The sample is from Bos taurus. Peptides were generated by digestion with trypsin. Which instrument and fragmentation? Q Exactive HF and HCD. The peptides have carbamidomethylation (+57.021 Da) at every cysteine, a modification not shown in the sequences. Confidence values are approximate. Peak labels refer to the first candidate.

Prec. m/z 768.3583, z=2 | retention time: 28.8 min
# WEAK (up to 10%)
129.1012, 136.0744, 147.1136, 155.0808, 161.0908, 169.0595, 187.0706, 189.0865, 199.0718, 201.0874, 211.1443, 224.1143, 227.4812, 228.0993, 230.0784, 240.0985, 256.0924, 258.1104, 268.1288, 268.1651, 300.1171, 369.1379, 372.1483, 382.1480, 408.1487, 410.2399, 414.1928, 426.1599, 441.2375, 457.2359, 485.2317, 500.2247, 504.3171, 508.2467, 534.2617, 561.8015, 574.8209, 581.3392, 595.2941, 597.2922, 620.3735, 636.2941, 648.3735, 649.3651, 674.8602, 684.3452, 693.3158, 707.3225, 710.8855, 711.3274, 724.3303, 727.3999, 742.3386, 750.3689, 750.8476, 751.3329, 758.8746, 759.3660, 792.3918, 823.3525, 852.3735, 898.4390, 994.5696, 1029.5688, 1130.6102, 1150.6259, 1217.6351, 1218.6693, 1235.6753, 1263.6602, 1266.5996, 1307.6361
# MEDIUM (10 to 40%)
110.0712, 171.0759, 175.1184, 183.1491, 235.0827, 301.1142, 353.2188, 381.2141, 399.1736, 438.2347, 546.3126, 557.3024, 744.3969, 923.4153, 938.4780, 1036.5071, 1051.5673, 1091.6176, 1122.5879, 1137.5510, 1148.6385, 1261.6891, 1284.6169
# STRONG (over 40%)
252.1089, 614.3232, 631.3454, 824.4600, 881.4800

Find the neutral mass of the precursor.
1534.702 Da, found by subtracting 1.00728 from the m/z and multiplying the difference by 2.

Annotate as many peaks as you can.
175.1184 y1, 508.2467 y4, 724.3303 y6, 852.3735 y7, 923.4153 y8, 1036.5071 y9, 1137.5510 y10, 1284.6169 y11, 252.1089 b2, 399.1736 b3, 500.2247 b4, 684.3452 b6, 1266.5996 y11-H2O, 235.0827 b2-NH3, 382.1480 b3-NH3, 595.2941 b5-H2O, 224.1143 a2, 759.3660 parent-H2O²⁺, 110.0712 Imm-H

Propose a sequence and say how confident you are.
#1 NHFTLAQSEAFDR | highly likely

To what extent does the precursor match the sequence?
The calculated m/z is 768.3655, so the error is -9.4 ppm.